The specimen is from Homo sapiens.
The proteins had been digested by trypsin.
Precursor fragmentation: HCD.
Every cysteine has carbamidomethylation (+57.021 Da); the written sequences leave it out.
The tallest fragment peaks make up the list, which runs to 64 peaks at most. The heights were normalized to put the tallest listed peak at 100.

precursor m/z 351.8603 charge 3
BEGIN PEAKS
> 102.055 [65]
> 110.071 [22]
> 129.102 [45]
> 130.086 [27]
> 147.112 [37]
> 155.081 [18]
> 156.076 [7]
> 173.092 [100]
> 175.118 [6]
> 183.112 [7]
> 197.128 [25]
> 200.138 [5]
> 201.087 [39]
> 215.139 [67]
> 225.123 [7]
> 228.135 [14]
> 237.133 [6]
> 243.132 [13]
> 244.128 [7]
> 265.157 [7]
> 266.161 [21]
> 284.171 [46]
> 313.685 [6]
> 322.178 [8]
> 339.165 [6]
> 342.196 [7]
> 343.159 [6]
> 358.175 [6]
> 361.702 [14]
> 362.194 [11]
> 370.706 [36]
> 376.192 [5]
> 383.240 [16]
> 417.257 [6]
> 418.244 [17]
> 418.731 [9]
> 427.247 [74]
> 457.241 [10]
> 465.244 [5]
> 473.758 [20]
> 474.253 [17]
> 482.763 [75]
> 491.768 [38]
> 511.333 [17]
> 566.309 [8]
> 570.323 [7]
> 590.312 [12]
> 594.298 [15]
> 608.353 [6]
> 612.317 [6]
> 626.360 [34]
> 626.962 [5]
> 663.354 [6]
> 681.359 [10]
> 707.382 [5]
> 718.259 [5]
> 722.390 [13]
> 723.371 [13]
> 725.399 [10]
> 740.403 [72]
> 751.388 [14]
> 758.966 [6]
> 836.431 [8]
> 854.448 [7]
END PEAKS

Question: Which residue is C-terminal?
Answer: The residue is lysine (K).

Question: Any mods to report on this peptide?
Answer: Negative.

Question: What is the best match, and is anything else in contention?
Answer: AELNDKVHK [very high, 99%]

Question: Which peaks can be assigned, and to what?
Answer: 173.092 a2 | 482.763 y8-H2O++ | 427.247 y7++ | 740.403 y6 | 215.139 int EL-CO | 102.055 immonium E | 284.171 y2 | 129.102 y1-H2O | 201.087 b2 | 491.768 y8++ | 147.112 y1 | 370.706 y6++ | 626.360 y5 | 130.086 y1-NH3 | 110.071 immonium H | 266.161 y2-H2O | 511.333 y4 | 418.244 y7-H2O++ | 383.240 y3 | 228.135 int LN | 361.702 y6-H2O++ | 722.390 y6-H2O | 723.371 y6-NH3 | 243.132 int EL | 362.194 y6-NH3++ | 457.241 int NDKV | 418.731 y7-NH3++ | 244.128 int DK | 225.123 int EL-H2O | 608.353 y5-H2O | 343.159 int LND | 313.685 y5++ | 237.133 int VH | 200.138 int LN-CO

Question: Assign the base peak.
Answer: m/z 173.092 = a2; the first 2 residues (AE), charge 1+, minus CO.

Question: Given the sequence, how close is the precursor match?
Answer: Expected m/z 351.8611; deviation -2.3 ppm.

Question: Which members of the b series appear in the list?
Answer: b2.